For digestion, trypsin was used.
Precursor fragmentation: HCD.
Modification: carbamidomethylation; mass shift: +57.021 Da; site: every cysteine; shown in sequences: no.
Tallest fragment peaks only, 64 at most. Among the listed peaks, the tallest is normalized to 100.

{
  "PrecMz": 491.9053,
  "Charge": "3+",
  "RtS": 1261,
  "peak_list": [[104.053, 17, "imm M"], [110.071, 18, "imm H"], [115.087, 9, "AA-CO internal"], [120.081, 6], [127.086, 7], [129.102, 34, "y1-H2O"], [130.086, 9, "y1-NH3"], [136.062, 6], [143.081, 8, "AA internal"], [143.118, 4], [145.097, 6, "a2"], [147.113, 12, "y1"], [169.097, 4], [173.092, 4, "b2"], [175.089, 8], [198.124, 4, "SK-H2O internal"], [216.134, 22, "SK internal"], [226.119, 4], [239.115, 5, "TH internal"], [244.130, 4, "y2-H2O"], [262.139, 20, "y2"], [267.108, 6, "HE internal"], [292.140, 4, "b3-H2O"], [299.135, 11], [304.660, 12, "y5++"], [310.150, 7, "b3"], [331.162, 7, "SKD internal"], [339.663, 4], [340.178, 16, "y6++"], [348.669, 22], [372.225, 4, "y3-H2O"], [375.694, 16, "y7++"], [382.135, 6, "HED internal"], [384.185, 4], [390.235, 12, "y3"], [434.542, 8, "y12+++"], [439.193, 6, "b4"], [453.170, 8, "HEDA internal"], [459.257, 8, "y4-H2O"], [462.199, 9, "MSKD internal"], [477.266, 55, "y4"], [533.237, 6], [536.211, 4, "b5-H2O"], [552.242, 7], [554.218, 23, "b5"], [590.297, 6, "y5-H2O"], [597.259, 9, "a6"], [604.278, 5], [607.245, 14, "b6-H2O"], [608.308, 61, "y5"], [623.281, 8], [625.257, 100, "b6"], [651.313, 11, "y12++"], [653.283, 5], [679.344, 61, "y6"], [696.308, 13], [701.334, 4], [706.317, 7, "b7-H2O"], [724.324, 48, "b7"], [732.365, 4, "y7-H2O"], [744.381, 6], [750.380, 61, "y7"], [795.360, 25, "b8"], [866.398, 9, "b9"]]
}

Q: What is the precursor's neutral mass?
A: A neutral mass of 1472.694 Da follows from (m/z − 1.00728) × 3.

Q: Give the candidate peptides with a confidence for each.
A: ATHEDAVAAMSKDK [99%]